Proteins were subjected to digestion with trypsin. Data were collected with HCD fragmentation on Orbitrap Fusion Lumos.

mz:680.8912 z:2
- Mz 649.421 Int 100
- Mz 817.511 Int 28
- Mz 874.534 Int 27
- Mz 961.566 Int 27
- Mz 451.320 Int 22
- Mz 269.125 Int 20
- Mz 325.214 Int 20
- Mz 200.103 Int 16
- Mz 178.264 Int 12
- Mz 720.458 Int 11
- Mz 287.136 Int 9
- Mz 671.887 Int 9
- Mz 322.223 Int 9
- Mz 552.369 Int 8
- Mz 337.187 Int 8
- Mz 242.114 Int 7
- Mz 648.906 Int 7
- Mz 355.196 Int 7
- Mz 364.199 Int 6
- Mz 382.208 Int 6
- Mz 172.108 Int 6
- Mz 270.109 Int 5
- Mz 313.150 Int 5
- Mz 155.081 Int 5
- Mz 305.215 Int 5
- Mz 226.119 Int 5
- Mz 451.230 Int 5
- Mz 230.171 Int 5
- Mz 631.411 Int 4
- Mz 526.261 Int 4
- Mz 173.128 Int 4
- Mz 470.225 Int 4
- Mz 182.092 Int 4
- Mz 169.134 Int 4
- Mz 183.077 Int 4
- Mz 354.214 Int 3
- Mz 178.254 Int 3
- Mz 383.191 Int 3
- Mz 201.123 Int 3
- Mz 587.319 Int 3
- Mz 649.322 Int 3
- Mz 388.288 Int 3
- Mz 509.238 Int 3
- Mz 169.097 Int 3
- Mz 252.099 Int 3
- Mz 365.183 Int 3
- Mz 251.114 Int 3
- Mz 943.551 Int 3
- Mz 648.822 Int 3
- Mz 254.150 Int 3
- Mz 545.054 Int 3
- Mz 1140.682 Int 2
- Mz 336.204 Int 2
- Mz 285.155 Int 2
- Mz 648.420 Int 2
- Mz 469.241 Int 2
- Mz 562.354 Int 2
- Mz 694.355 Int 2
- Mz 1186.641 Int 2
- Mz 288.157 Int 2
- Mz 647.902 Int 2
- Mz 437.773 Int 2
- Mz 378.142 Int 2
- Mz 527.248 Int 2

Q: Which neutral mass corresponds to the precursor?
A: Using (m/z − 1.00728) × 2, the mass is 1359.768 Da.

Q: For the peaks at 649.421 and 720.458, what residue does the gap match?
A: The observed gap, 71.037, agrees with the residue mass of alanine (A), 71.037.

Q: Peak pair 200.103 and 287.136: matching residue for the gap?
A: A gap of 87.033 fits serine (S), residue mass 87.032.

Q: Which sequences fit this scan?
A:
#1 QASISGPAPTK[TMTpro]	very strong, 99%

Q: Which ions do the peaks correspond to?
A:
649.421 y3
817.511 y5
874.534 y6
961.566 y7
451.320 y1
269.125 b3-H2O
200.103 b2
720.458 y4
287.136 b3
671.887 p-H2O²⁺
552.369 y2
242.114 internal-SGP
355.196 internal-ISGP
382.208 b4-H2O
172.108 a2
270.109 b3-NH3
313.150 internal-SGPA
155.081 internal-GP
305.215 whole tag
226.119 internal-GPA
631.411 y3-H2O
526.261 b6-H2O
173.128 internal-SI-CO
470.225 b5-NH3
182.092 b2-H2O
183.077 b2-NH3
383.191 b4-NH3
201.123 internal-SI
169.097 internal-PA
943.551 y7-H2O
469.241 b5-H2O
694.355 b8-H2O
288.157 internal-SIS
437.773 y6²⁺
527.248 b6-NH3

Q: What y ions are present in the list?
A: y1, y2, y3, y4, y5, y6 and y7.

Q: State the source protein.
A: Synapsin-1 (Syn1, O88935), residues 566 to 576.

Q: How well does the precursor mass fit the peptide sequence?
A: Calculation gives m/z 680.8914, hence an error of -0.3 ppm.

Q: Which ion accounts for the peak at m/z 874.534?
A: m/z 874.534, ion y6, the last 6 residues (GPAPTK), charge 1+.